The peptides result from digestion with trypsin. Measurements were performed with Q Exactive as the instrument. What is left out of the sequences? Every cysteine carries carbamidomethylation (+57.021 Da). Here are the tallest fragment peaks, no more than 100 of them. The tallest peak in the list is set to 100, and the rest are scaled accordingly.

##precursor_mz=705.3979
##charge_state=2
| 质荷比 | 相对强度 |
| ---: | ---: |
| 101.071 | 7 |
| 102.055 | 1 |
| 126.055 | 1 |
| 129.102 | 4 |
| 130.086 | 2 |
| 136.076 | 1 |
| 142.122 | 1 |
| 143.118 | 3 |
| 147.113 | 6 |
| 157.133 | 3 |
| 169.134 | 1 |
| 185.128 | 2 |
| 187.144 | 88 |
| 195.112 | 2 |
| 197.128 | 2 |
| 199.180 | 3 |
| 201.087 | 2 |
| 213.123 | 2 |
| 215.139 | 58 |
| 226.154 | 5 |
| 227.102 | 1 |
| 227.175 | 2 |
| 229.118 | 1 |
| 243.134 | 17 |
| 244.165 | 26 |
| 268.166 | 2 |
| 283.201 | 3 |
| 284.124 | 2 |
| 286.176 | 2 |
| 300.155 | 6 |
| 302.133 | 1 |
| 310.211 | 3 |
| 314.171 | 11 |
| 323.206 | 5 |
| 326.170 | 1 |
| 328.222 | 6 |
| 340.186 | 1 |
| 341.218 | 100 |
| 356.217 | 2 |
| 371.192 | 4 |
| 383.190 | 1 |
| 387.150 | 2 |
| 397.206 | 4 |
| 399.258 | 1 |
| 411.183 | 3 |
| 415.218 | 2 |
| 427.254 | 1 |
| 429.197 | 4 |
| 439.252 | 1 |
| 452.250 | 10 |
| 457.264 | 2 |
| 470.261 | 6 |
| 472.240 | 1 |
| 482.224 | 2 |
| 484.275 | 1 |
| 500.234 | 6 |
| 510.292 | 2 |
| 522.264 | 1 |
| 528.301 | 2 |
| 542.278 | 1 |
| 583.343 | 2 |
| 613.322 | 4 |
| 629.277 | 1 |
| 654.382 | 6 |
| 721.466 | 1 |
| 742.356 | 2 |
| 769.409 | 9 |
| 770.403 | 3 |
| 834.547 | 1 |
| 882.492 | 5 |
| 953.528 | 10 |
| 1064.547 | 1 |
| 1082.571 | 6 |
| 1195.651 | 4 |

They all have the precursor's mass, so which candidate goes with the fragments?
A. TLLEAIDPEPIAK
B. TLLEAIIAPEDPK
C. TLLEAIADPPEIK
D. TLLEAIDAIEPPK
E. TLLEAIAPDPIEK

Selected: D, TLLEAIDAIEPPK. Series b and y, matched ions: 11 for A, 11 for B, 11 for C, 15 for D and 10 for E.

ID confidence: 99%
Identified fragments: {"147.113": "y1", "244.165": "y2", "341.218": "y3", "470.261": "y4", "583.343": "y5", "654.382": "y6", "769.409": "y7", "882.492": "y8", "953.528": "y9", "1082.571": "y10", "1195.651": "y11", "215.139": "b2", "328.222": "b3", "457.264": "b4", "528.301": "b5", "129.102": "y1-H2O", "130.086": "y1-NH3", "226.154": "y2-H2O", "323.206": "y3-H2O", "452.250": "y4-H2O", "197.128": "b2-H2O", "310.211": "b3-H2O", "439.252": "b4-H2O", "510.292": "b5-H2O", "187.144": "a2", "157.133": "internal AI-CO", "185.128": "internal AI", "195.112": "internal PP", "199.180": "internal LL-CO", "201.087": "internal EA", "227.102": "internal EP", "227.175": "internal LL", "229.118": "internal ID", "243.134": "internal LE", "300.155": "internal AID", "314.171": "internal LEA", "340.186": "internal IEP", "356.217": "internal LLE", "371.192": "internal AIDA", "427.254": "internal LLEA", "429.197": "internal EAID", "102.055": "imm E"}